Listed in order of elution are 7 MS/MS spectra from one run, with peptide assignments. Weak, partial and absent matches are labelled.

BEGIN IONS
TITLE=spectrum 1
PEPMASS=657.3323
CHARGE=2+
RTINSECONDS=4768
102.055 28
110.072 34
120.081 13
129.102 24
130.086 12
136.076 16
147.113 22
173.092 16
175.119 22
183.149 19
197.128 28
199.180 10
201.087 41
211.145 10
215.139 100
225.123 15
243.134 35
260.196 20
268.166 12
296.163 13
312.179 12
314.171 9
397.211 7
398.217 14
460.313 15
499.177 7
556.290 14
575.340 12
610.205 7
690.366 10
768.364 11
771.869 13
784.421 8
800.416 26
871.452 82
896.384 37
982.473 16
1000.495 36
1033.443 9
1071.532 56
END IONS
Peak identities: 102.055 (a_1), 129.102 (y_1-H2O), 130.086 (y_1-NH3), 147.113 (y_1), 173.092 (int. AE-CO), 201.087 (int. AE), 215.139 (a_2), 225.123 (b_2-H2O), 243.134 (b_2), 260.196 (y_2), 296.163 (b_3-H2O), 314.171 (b_3), 460.313 (y_4), 575.340 (y_5), 800.416 (y_7), 871.452 (y_8), 1000.495 (y_9), 1071.532 (y_10)
Candidate sequences:
#1 ELAEAQD(-18.01)DSILK: 50%

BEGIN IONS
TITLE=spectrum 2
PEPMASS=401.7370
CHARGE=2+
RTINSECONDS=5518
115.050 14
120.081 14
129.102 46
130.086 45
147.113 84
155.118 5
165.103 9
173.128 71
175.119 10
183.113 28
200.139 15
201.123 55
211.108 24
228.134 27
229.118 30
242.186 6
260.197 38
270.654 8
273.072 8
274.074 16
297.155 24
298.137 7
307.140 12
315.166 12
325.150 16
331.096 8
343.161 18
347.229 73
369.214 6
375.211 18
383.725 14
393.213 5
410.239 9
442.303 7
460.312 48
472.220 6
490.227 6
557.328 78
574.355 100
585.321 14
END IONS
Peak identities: 129.102 (y_1-H2O), 130.086 (y_1-NH3), 147.113 (y_1), 200.139 (int. LN-CO), 201.123 (a_2), 211.108 (b_2-H2O), 228.134 (int. LN), 229.118 (b_2), 242.186 (y_2-H2O), 260.197 (y_2), 315.166 (a_3), 325.150 (b_3-H2O), 343.161 (b_3), 347.229 (y_3), 442.303 (y_4-H2O), 460.312 (y_4), 557.328 (y_5-NH3), 574.355 (y_5)
Candidate sequences:
#1 (+27.99)-SLNLSLK: 80%
#2 S(+27.99)LNLSLK: 10%
The doubt is over which residue is modified.

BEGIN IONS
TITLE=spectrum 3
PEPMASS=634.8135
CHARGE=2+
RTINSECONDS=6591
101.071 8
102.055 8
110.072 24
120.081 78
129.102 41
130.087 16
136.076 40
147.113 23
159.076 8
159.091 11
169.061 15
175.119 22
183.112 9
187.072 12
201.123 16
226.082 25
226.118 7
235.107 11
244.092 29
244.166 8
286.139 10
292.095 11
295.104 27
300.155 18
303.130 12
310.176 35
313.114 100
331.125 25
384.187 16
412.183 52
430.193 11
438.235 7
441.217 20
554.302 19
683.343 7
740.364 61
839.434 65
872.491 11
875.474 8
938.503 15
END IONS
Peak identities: 102.055 (immonium E), 129.102 (y_1-H2O), 130.087 (y_1-NH3), 136.076 (immonium Y), 147.113 (y_1), 159.076 (a_2), 169.061 (b_2-H2O), 187.072 (b_2), 226.082 (b_3-H2O), 244.092 (b_3), 286.139 (int. VGE), 300.155 (int. GEL), 303.130 (a_4), 310.176 (y_2), 313.114 (b_4-H2O), 331.125 (b_4), 412.183 (b_5-H2O), 430.193 (b_5), 441.217 (y_3), 554.302 (y_4), 683.343 (y_5), 740.364 (y_6), 839.434 (y_7), 938.503 (y_8)
Candidate sequences:
#1 (+27.99)-GTGSVVGELMYK: 85%
Mods: formylation on the N-terminus; Source protein: Electrogenic aspartate/glutamate antiporter SLC25A12, mitochondrial (Slc25a12, Q8BH59)

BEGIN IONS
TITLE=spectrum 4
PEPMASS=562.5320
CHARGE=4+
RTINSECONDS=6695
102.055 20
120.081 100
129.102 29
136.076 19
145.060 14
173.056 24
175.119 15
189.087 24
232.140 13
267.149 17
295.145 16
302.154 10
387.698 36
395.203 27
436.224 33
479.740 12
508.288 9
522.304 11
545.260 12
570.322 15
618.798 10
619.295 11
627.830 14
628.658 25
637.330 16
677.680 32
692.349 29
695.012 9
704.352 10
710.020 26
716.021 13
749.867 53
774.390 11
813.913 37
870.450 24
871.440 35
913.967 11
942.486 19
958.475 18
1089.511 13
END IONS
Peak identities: 102.055 (a_1), 120.081 (immonium F), 136.076 (immonium Y), 145.060 (int. GS), 175.119 (y_1), 189.087 (a_2), 232.140 (y_2), 395.203 (y_3), 508.288 (y_4), 570.322 (y_9++), 627.830 (y_10++), 628.658 (y_16+++), 677.680 (y_17+++), 692.349 (y_11++), 749.867 (y_12++), 813.913 (y_13++), 870.450 (y_7), 913.967 (y_15++), 942.486 (y_16++)
Candidate sequences:
#1 (+27.99)-TSFGSLKDEDRIFTNLYGR: 30%
#2 TS(+27.99)FGSLKDEDRIFTNLYGR: 25%
#3 T(+27.99)SFGSLKDEDRIFTNLYGR: 10%
#4 TSFGS(+27.99)LKDEDRIFTNLYGR: 10%
The doubt is over which residue is modified.

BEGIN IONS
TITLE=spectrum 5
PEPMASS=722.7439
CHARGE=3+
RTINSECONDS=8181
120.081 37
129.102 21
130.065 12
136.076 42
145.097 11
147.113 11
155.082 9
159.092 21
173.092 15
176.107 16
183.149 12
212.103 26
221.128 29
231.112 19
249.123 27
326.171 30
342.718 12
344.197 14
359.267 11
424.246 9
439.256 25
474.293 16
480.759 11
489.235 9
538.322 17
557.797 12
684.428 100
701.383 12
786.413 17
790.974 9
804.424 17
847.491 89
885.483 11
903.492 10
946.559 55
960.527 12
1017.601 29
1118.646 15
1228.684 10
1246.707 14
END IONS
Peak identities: 120.081 (immonium F), 129.102 (y_1-H2O), 136.076 (immonium Y), 147.113 (y_1), 424.246 (b_7-H2O++), 480.759 (y_9++), 847.491 (b_7-H2O), 885.483 (y_8-H2O), 903.492 (y_8), 960.527 (y_9)
Candidate sequences:
#1 LGKQKYFLVGAGAIGC(+57.02)ELLK as its M+1 isotope: 50%

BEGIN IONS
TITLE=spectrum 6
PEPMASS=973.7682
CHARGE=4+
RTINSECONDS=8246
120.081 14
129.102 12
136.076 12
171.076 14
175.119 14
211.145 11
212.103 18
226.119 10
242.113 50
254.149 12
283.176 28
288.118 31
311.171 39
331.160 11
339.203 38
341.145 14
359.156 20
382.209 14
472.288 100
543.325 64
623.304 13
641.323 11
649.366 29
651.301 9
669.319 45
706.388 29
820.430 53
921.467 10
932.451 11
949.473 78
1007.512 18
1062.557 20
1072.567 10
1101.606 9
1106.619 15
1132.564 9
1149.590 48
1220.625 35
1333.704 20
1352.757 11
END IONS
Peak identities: no ion series assigned
Candidate sequences: unknown

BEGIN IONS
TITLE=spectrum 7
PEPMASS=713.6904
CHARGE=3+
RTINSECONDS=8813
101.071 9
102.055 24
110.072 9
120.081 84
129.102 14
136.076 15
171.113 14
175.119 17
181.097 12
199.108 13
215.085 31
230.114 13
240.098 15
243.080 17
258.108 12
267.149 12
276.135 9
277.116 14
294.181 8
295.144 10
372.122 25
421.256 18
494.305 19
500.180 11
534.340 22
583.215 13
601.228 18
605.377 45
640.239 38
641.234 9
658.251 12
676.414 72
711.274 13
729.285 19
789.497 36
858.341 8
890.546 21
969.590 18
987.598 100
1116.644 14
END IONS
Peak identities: 101.071 (immonium Q), 102.055 (immonium E), 120.081 (immonium F), 171.113 (int. PT-CO), 175.119 (y_1), 181.097 (int. PT-H2O), 199.108 (int. PT), 215.085 (a_2), 230.114 (int. QT), 240.098 (int. EQ-H2O), 243.080 (b_2), 258.108 (int. EQ), 267.149 (int. FF-CO), 276.135 (int. GAF), 277.116 (int. FE), 295.144 (int. FF), 372.122 (b_3), 421.256 (y_3), 494.305 (y_9++), 500.180 (b_4), 534.340 (y_4), 583.215 (b_5-H2O), 601.228 (b_5), 605.377 (y_5), 640.239 (b_6-H2O), 658.251 (b_6), 676.414 (y_6), 711.274 (b_7-H2O), 729.285 (b_7), 789.497 (y_7), 858.341 (b_8-H2O), 890.546 (y_8), 969.590 (y_9-H2O), 987.598 (y_9), 1116.644 (y_10)
Candidate sequences:
#1 C(+39.99)VEQTGAFFEPTLAALFVR: 75%

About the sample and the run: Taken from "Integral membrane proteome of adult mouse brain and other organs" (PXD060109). Taxonomy: Mus musculus. Sample details: genotype: wild type; material: heart; extract: integral membrane fraction (carbonate-extracted); time: adult. Digestion was done with trypsin.